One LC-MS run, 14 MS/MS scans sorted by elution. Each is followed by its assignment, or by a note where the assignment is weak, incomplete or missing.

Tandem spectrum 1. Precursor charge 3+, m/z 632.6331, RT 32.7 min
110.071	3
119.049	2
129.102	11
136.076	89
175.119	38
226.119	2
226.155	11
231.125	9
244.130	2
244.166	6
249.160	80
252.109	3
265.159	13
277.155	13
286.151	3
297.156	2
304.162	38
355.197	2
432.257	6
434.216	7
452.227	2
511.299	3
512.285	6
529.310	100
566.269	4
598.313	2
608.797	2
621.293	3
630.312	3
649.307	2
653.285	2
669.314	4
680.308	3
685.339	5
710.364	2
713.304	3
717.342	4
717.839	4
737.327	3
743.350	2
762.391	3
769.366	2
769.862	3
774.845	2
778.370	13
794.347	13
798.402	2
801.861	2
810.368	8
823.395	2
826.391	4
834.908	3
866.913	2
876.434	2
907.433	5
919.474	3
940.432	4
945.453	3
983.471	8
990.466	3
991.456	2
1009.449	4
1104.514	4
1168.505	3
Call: YIADKHNM(ox)LGGC(triox)PKER (fairly high, 90%)
Protein match: Glutathione S-transferase class-mu 26 kDa isozyme (P08515)
Residues: 74-89
Species: Schistosoma japonicum
Precursor neutral mass: 1894.877 Da
Order taken from the database: N7-M8
Peak identities:
529.310: y4
136.076: immonium Y
249.160: a2
304.162: y2
175.119: y1
277.155: b2
265.159: y4^2
778.370: y14-64^2
794.347: y7
226.155: PK internal
810.368: y14^2
512.285: y4-17
432.257: y3
685.339: y12-64^2
907.433: y8
1104.514: y10-64
717.839: y12^2 iso1
717.342: y12^2
110.071: immonium H
990.466: y9-64
511.299: y4-18
621.293: y11-64^2
286.151: y2-18
737.327: y6
1168.505: y10
834.908: y15-64^2
680.308: y5
252.109: HN internal
653.285: y11^2
355.197: PKE internal
710.364: b6-18
801.861: y14-17^2
452.227: ADKH internal
608.797: b11^2
244.130: DK internal
866.913: y15^2
774.845: y13^2

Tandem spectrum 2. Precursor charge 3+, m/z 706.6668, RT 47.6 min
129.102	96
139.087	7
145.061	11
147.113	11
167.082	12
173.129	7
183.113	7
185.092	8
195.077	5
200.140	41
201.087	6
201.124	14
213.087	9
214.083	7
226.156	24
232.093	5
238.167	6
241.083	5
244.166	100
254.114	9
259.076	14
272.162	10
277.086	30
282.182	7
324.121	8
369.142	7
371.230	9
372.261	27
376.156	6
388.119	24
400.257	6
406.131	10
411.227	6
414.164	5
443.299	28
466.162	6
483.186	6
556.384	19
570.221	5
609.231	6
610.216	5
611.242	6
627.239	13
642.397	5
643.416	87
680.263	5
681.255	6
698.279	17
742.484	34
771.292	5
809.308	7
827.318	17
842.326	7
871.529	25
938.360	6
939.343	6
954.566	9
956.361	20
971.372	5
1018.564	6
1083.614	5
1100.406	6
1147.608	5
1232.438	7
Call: SGSPSD(-h2o)NSGAEEM(ox)EVSLAKPK (medium, 65%); or SGSPS(-h2o)DNSGAEEM(ox)EVSLAKPK (very low, 15%)
These differ only in where the modification sits.
Precursor neutral mass: 2116.979 Da
Peak identities (best match):
244.166: y2
129.102: y1-18
643.416: y6
200.140: AK internal
742.484: y7
277.086: EM(ox) internal
443.299: y4
372.261: y3
871.529: y8
226.156: y2-18
388.119: EEM(ox)-18 internal
556.384: y5
201.124: SL internal
259.076: EM(ox)-18 internal
627.239: b7
167.082: SP-18 internal
145.061: b2
147.113: y1
406.131: EEM(ox) internal
272.162: SLA internal
954.566: y9-64
371.230: VSLA internal
185.092: SP internal
214.083: b3-18
369.142: SPSD(-h2o) internal
842.326: b10
173.129: SL-28 internal
183.113: SL-18 internal
201.087: AE internal
609.231: b7-18
1100.406: b12
400.257: SLAK internal
483.186: PSD(-h2o)NS internal
1018.564: y9
376.156: M(ox)EV internal
232.093: b3
971.372: b11
1147.608: y10
771.292: b9
610.216: b7-17
1083.614: y10-64

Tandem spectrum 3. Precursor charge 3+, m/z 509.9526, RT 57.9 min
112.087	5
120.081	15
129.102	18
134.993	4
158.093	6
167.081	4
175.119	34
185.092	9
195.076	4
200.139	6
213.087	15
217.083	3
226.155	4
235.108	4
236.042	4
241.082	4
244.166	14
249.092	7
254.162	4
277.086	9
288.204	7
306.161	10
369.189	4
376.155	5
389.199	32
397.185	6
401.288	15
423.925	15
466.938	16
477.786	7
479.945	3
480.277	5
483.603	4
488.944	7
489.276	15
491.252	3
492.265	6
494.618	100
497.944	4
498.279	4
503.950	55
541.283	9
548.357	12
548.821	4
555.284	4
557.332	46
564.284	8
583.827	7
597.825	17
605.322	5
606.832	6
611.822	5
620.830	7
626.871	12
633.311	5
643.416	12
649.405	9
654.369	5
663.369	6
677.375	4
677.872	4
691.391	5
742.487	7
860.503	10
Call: (fo)-TERPRPNTFIIR (medium, 70%); or T(fo)ERPRPNTFIIR (very low, 10%)
These differ only in where the modification sits.
Protein match: RAC-alpha serine/threonine-protein kinase (AKT1, P31749)
Residues: 65-76
Species: Homo sapiens
Precursor neutral mass: 1526.836 Da
Peak identities (best match):
503.950: precursor-18^3
557.332: y9^2
175.119: y1
466.938: y11^3
120.081: immonium F
401.288: y3
423.925: y10^3
626.871: y10-17^2
548.357: y4
860.503: y7
649.405: y5
564.284: b9^2
620.830: b10^2
288.204: y2
158.093: y1-17
397.185: b3-18
611.822: b10-18^2
691.391: y11-17^2
112.087: immonium R-17
555.284: b9-18^2
677.872: b11^2 iso1
241.082: b2-18
548.821: y9-17^2
677.375: b11^2

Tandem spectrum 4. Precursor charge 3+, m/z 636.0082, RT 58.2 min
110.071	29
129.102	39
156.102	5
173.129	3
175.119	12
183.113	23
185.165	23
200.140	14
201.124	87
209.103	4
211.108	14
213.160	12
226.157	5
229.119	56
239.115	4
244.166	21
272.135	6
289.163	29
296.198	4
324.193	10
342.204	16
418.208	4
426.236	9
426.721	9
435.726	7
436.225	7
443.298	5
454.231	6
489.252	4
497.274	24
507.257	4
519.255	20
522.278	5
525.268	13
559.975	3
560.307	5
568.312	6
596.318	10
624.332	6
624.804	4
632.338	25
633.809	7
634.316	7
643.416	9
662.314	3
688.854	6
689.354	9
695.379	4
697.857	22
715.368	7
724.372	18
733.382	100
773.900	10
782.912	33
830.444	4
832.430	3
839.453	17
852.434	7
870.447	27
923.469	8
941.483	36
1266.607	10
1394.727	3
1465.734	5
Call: none found
Precursor neutral mass: 1905.003 Da

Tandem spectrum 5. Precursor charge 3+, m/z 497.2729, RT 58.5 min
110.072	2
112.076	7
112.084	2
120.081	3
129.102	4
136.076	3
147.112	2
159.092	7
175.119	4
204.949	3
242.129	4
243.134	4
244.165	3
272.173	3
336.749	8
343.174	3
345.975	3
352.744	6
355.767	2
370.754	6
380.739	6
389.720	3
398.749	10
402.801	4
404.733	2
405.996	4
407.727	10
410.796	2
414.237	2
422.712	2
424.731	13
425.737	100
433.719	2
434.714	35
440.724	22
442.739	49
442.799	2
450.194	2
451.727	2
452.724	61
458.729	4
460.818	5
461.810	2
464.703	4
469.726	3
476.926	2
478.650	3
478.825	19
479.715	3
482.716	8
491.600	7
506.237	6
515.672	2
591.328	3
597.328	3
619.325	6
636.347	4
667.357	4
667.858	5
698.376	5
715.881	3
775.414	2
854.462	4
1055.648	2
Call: RGEYIK(fo)TWRPR (low, 40%)
Precursor neutral mass: 1488.797 Da
Peak identities:
491.600: precursor-17^3
159.092: immonium W
506.237: b4
619.325: b5
698.376: y5-17
667.858: y10^2 iso1
175.119: y1
667.357: y10^2
854.462: y6-17
136.076: immonium Y
591.328: a5
597.328: y4-17
343.174: b3
272.173: y2
775.414: b6

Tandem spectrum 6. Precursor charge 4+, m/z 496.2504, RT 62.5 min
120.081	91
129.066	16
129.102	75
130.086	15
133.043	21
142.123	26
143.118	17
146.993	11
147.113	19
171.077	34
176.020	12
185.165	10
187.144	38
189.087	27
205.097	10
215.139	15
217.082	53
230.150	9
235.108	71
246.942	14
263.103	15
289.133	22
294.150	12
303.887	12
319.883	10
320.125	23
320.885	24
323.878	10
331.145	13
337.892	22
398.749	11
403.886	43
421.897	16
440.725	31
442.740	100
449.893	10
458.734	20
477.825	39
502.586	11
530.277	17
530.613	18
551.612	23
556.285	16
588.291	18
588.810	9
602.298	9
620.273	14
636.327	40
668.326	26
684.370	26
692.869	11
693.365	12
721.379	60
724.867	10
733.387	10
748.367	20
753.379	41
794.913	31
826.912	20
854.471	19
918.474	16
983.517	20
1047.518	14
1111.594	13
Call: ITDFGLC(cam)KEGIKD(-h2o)GATM(ox)K (medium, 70%); or ITDFGLC(cam)KEGIKDGAT(-h2o)M(ox)K (very low, 20%)
These differ only in where the modification sits.
Protein match: RAC-alpha serine/threonine-protein kinase (AKT1, P31749)
Residues: 290-307
Species: Homo sapiens
Precursor neutral mass: 1980.972 Da
Peak identities (best match):
120.081: immonium F
129.102: y1-18
721.379: y14-64^2
753.379: y14^2
636.327: y12-64^2
187.144: a2
794.913: y15-64^2
668.326: y12^2
684.370: y7-64
551.612: y15^3
320.125: DFG internal
133.043: immonium C(cam)
826.912: y15^2
748.367: y7
983.517: y10-64
147.113: y1
854.471: y9-64
918.474: y9
215.139: b2
130.086: y1-17
620.273: y6
1047.518: y10
331.145: GLC(cam) internal
294.150: y2
693.365: y13-64^2 iso1
692.869: y13-64^2
502.586: y14^3
724.867: y13^2
230.150: y2-64

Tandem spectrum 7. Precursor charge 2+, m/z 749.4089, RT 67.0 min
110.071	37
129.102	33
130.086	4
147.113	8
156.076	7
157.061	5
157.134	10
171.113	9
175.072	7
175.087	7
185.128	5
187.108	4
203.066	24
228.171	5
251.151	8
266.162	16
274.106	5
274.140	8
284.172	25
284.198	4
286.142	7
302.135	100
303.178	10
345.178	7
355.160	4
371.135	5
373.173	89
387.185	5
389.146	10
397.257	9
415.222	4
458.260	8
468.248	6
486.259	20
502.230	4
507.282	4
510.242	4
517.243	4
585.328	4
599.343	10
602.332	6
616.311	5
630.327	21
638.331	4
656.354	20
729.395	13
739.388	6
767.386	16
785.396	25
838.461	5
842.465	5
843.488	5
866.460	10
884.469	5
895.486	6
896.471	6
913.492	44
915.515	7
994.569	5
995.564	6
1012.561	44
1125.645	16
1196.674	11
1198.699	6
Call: SDVAIVKEGW(ox)LHK (medium, 75%)
Precursor neutral mass: 1496.803 Da
Peak identities:
302.135: b3
373.173: b4
1012.561: y8
913.492: y7
110.071: immonium H
129.102: y1-18
284.172: y2
785.396: y6
203.066: b2
656.354: y5
486.259: b5
266.162: y2-18
1125.645: y9
767.386: y6-18
1196.674: y10
389.146: EGW(ox) internal
157.134: AI-28 internal
171.113: VA internal
397.257: y3
147.113: y1
458.260: a5
274.140: a3
251.151: LH internal
286.142: DVA internal
175.072: a2
345.178: a4
896.471: y7-17
895.486: y7-18
468.248: b5-18
228.171: VK internal
842.465: b8
371.135: EGW(ox)-18 internal
185.128: AI internal
284.198: VAI internal
355.160: b4-18
502.230: EGW(ox)L internal
517.243: KEGW(ox) internal
130.086: y1-17
585.328: b6

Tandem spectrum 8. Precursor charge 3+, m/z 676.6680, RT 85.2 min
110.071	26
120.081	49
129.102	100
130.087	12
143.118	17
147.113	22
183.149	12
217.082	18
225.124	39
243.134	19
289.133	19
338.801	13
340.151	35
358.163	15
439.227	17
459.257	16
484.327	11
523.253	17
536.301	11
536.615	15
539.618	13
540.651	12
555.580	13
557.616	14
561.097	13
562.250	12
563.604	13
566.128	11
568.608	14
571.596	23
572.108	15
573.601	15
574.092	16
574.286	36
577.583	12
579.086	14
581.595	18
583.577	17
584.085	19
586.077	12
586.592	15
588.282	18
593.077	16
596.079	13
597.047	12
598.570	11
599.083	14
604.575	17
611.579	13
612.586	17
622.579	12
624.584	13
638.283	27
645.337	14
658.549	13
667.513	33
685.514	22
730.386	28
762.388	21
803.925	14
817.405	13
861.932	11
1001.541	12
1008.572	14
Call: (fo)-ITDFGLC(cam)KEGIKDGATM(ox)K (low, 40%)
Precursor neutral mass: 2026.982 Da
Peak identities:
129.102: y1-18
120.081: immonium F
225.124: b2-18
574.286: y6-64
340.151: b3-18
730.386: y14-64^2
638.283: y6
147.113: y1
762.388: y14^2
243.134: b2
523.253: y5
459.257: y5-64
358.163: b3
557.616: y15^3
817.405: b15^2
130.087: y1-17
562.250: b5

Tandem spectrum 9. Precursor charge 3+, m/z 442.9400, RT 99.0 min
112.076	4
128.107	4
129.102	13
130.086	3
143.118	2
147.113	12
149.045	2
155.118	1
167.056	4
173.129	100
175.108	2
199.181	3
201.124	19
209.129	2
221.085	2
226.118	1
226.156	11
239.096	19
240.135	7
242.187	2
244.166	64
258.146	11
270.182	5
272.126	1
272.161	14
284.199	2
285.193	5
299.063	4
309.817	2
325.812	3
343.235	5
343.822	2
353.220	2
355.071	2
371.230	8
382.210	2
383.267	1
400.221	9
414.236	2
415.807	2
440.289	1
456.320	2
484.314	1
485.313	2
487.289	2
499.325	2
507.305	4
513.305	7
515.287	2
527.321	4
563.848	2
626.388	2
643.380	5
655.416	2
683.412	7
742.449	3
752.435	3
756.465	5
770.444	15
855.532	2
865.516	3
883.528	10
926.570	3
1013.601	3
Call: SLLSGLLKK(fo)DPK (medium, 70%); or SLLSGLLK(fo)KDPK (very low, 15%)
These differ only in where the modification sits.
Protein match: RAC-alpha serine/threonine-protein kinase (AKT1, P31749)
Residues: 378-389
Species: Homo sapiens
Precursor neutral mass: 1325.798 Da
Peak identities (best match):
173.129: a2
244.166: y2
201.124: b2
129.102: y1-18
147.113: y1
258.146: y4^2
226.156: y2-18
400.221: KK(fo)D internal
371.230: LLSG internal
513.305: LKK(fo)D internal
756.465: y6
643.380: y5
285.193: KK(fo) internal
507.305: y9^2
926.570: y8
130.086: y1-17
1013.601: y9
284.199: GLL internal
515.287: y4
563.848: y10^2
242.187: LK internal
272.126: K(fo)D internal

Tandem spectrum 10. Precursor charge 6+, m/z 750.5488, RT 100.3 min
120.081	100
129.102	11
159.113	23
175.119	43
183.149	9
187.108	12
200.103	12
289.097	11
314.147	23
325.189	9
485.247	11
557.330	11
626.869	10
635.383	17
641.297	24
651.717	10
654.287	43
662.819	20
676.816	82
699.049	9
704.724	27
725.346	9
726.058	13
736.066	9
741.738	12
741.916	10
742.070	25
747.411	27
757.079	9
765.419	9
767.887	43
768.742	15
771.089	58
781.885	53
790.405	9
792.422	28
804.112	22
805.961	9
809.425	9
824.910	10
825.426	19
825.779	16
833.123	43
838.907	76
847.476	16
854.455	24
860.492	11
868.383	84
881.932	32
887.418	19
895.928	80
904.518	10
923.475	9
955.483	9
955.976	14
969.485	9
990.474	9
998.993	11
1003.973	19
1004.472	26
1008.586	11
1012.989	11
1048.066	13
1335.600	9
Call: (fo)-ERPQDVDQREAPLNNFSVAQC(cam)QLM(ox)KTERPRPNTFIIR (medium, 75%)
Precursor neutral mass: 4497.249 Da
Peak identities:
120.081: immonium F
868.383: b7
676.816: b11^2
895.928: b15^2
838.907: b14^2
781.885: b13^2
654.287: b5
175.119: y1
792.422: y19^3
1004.472: b17-17^2
641.297: b10^2
854.455: y21^3
159.113: SV-28 internal
314.147: b2
1003.973: b17-18^2
887.418: b15-17^2
635.383: y10^2
768.742: y18^3
726.058: y17^3
200.103: AQ internal
187.108: SV internal
557.330: y9^2
485.247: QREA internal
289.097: QC(cam) internal
626.869: y10-17^2
741.916: y12-17^2
1335.600: b11-17
805.961: y13-17^2
725.346: b12^2
325.189: PLN internal

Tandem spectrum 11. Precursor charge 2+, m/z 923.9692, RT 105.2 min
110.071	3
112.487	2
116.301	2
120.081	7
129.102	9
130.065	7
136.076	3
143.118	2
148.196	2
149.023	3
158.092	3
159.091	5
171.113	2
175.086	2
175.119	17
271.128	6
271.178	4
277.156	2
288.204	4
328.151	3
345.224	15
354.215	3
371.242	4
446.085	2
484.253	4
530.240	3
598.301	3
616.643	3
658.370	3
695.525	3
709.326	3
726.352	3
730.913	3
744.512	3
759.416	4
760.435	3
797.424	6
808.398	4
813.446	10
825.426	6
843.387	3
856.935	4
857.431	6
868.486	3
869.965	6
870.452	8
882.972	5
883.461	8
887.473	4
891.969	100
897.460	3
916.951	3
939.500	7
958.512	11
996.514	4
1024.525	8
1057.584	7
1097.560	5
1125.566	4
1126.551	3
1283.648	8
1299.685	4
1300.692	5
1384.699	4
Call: (fo)-ELGRNQVAQTWTM(ox)LR (low, 50%); or (fo)-ELGRNQVAQTW(ox)TMLR (very low, 30%)
These differ only in where the modification sits.
Protein match: GATOR2 complex protein WDR24 (WDR24, Q96S15)
Residues: 439-453
Species: Homo sapiens
Precursor neutral mass: 1845.924 Da
Peak identities (best match):
891.969: precursor-64^2
175.119: y1
958.512: y8-64
1024.525: b9
1057.584: y9-64
825.426: b7
797.424: a7
271.128: b2
159.091: immonium W
1300.692: y11-64 iso1
759.416: y6-64
1125.566: b10
484.253: b4
1299.685: y11-64
808.398: b7-17
288.204: y2
371.242: y3-64
271.178: y2-17
887.473: y7-64
726.352: b6
328.151: b3
658.370: y5-64
158.092: y1-17
709.326: b6-17
598.301: b5

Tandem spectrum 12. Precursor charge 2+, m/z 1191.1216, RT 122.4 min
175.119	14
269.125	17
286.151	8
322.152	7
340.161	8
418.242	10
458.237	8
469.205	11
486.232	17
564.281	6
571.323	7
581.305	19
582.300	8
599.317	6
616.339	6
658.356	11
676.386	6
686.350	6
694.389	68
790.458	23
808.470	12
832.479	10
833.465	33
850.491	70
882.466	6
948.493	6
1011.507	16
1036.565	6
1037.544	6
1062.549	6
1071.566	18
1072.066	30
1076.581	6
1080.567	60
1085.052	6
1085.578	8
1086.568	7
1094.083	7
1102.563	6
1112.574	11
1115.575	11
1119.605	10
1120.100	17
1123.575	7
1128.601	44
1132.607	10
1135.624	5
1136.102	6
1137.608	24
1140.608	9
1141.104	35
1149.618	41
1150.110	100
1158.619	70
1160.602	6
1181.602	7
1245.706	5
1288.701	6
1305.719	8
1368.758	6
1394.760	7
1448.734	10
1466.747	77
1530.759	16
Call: ERAEISM(ox)LEGAVLDIRYGVSR at M+1 (fairly high, 90%)
Protein match: Glutathione S-transferase class-mu 26 kDa isozyme (P08515)
Residues: 88-108
Species: Schistosoma japonicum
Precursor neutral mass: 2380.229 Da (M+1 peak)
Order taken from the database: E1-R2, A3-E4, M7-E9, G10-D14, I15-R16, G18-S20
Peak identities:
1466.747: b14-64
850.491: y7
1158.619: precursor-64^2
833.465: y7-17
581.305: y5
269.125: b2-17
486.232: b4
1530.759: b14
1011.507: b9-64
175.119: y1
469.205: b4-17
658.356: a6
832.479: y7-18
418.242: y4
286.151: b2
1305.719: y12
458.237: a4
340.161: b3-17
571.323: a5
1288.701: y12-17
882.466: y16-18^2
948.493: y8-17
599.317: b5
616.339: y11-17^2
686.350: b6
564.281: y5-17

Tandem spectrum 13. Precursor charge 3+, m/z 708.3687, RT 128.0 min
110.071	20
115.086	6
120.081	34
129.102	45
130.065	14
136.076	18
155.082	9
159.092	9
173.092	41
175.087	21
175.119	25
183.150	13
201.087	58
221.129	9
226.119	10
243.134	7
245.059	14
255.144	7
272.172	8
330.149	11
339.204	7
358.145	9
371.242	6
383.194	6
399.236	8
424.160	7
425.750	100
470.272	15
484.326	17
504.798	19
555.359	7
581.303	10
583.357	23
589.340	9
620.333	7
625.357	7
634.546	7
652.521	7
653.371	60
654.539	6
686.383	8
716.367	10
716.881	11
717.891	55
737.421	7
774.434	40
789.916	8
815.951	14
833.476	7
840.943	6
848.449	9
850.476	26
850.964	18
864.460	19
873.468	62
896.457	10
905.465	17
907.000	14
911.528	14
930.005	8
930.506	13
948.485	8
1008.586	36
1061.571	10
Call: AEIS(fo)M(ox)LEGAVLDIRYGVSR (fairly high, 90%)
Protein match: Glutathione S-transferase class-mu 26 kDa isozyme (P08515)
Residues: 90-108
Species: Schistosoma japonicum
Precursor neutral mass: 2122.084 Da
Order taken from the database: A1-E2, S4-M5, G8-A9, V10-D12, I13-R14, Y15-S18
Peak identities:
425.750: y7^2
873.468: y16-64^2
653.371: y12^2
201.087: b2
717.891: y13^2
173.092: a2
774.434: y14^2
175.119: y1
136.076: immonium Y
905.465: y16^2
581.303: y5
896.457: y16-18^2
1061.571: y9-17
589.340: y10^2
948.485: y8-17
243.134: EI internal

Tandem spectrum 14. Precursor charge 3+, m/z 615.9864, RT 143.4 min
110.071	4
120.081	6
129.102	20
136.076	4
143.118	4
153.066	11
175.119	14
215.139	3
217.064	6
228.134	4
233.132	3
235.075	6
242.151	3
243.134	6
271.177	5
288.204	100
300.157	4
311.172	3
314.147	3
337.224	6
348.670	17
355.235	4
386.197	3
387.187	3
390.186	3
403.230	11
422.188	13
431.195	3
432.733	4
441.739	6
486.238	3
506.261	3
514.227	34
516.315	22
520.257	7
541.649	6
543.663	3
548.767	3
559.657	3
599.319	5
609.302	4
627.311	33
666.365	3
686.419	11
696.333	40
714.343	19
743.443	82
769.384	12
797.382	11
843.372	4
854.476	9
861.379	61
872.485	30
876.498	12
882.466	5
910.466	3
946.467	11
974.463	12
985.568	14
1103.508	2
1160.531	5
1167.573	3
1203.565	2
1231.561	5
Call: (fo)-ERAEISM(ox)LEGAVLDIR (fairly high, 85%)
Protein match: Glutathione S-transferase class-mu 26 kDa isozyme (P08515)
Residues: 88-103
Species: Schistosoma japonicum
Precursor neutral mass: 1844.937 Da
Order taken from the database: E1-R2, A3-E4
Peak identities:
288.204: y2
743.443: y7
861.379: b7
696.333: b6-18
514.227: b4
627.311: b5
872.485: y8
516.315: y4
714.343: b6
348.670: b6-18^2
985.568: y9
175.119: y1
422.188: b7-18^2
974.463: b8
403.230: y3
797.382: b7-64
946.467: a8
686.419: y6
854.476: y8-18
217.064: SM(ox)-18 internal
235.075: SM(ox) internal
243.134: EI internal
271.177: y2-17
1231.561: b11
1160.531: b10
599.319: a5
300.157: LEG internal
609.302: b5-18
843.372: b7-18
228.134: GAV internal
431.195: b7^2
910.466: b8-64
1167.573: b11-64
215.139: EI-28 internal
314.147: b2
1203.565: a11
1103.508: b9

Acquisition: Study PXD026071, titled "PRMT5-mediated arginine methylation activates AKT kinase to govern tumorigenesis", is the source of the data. Sample: Homo sapiens. Recorded for this sample: strain: HEK293T; material: cells; genotype: HA-AKT1 overexpression; time: 48 h post transfection; extract: HA immunoprecipitation, AKT1 gel band. Protease for the digest: trypsin. Acquisition: HCD on Orbitrap Fusion Lumos.